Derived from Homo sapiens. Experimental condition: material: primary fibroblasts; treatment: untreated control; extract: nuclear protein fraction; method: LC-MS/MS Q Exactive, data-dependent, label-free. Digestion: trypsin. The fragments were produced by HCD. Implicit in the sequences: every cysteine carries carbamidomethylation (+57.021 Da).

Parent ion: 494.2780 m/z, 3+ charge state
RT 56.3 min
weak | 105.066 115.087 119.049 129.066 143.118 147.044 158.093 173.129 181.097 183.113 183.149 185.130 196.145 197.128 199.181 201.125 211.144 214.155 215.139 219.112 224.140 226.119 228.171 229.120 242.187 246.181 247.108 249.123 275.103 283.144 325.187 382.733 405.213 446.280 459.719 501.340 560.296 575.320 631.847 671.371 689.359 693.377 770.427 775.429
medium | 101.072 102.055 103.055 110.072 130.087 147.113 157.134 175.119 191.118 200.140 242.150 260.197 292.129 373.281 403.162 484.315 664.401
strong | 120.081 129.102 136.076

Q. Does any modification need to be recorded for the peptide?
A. No, there is none to report.

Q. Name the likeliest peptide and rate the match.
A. FAKVENQYQLLK
Estimated confidence: 0.99

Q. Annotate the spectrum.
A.
  101.072 imm Q
  102.055 imm E
  120.081 imm F
  129.102 y1-H2O
  130.087 y1-NH3
  136.076 imm Y
  147.113 y1
  191.118 a2
  200.140 int(AK)
  201.125 int(VE-CO)
  214.155 int(QL-CO)
  219.112 b2
  228.171 int(KV)
  229.120 int(VE)
  242.150 int(QL)
  242.187 y2-H2O
  260.197 y2
  292.129 int(QY)
  373.281 y3
  405.213 int(YQL)
  446.280 b4
  484.315 y4-NH3
  501.340 y4
  575.320 b5
  664.401 y5
  689.359 b6
  775.429 y6-NH3

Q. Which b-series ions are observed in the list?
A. b2, b4, b5 and b6.

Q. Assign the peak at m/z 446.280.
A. The ion b4 accounts for m/z 446.280: the first 4 residues (FAKV), charge 1+.